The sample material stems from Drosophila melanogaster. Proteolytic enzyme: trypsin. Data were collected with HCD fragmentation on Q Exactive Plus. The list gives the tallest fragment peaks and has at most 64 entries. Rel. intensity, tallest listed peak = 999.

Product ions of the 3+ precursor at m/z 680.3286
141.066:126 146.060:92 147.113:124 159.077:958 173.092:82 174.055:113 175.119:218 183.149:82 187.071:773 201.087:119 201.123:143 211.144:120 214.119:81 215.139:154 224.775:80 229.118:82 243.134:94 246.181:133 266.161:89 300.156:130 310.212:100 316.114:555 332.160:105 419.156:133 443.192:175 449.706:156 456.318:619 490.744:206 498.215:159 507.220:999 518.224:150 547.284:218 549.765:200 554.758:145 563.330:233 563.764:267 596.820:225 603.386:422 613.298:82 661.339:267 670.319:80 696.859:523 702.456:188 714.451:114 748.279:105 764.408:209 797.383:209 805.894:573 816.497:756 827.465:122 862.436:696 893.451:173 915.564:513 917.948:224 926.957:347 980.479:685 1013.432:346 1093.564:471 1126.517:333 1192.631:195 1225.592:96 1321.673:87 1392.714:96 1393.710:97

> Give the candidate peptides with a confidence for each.
DAELW(+31.99)AEVLSESNPYKR 90%

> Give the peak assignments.
175.119	y1 +R
563.330	y4 +PYK
764.408	y6 +SN
893.451	y7 +E
980.479	y8 +S
490.744	y8++
1093.564	y9 +L
547.284	y9++
1192.631	y10 +V
596.820	y10++
1321.673	y11 +E
661.339	y11++
1392.714	y12 +A
696.859	y12++
805.894	y13++ +W(+31.99)
862.436	y14++ +L
926.957	y15++ +E
187.071	b2 +DA
316.114	b3 +E
797.383	y13-NH3++
917.948	y15-H2O++
159.077	a2
173.092	internal AE-CO
201.087	internal AE
201.123	internal LS
215.139	internal EL-CO
229.118	internal EV
243.134	internal EL
300.156	internal AEV
332.160	internal LW(+31.99)
419.156	internal W(+31.99)AE
518.224	internal W(+31.99)AEV
1393.710	y12 13C

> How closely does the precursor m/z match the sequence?
The m/z calculates to 680.3287, so the error is -0.2 ppm.

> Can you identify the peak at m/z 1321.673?
The peak at m/z 1321.673 comes from y11, that is, the last 11 residues (EVLSESNPYKR), charge 1+.